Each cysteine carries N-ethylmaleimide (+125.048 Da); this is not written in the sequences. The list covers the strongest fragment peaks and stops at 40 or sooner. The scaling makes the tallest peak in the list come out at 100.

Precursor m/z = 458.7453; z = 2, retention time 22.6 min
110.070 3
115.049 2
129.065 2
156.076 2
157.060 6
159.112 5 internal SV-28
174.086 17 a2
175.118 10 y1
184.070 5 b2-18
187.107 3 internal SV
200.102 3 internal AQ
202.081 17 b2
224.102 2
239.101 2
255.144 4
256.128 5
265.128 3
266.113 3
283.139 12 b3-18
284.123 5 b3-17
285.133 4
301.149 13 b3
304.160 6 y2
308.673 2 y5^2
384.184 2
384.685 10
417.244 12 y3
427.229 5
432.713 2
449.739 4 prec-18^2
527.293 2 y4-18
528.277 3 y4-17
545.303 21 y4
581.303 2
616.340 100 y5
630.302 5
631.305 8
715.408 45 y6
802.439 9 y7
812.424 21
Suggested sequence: NSVAQIER
Est. probability: 99%
Modifications: none
Molecular formula: C37H65N13O14
Calculated mass: 915.4774 Da
Order taken from the database: none

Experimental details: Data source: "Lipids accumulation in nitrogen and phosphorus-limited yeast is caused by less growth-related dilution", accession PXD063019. The study covers Yarrowia lipolytica and Rhodotorula toruloides. Sample conditions: strain: IFO0880; material: cells; method: label-free data-dependent acquisition, Orbitrap Fusion Lumos. The protease used was trypsin. MS/MS fragmentation: HCD.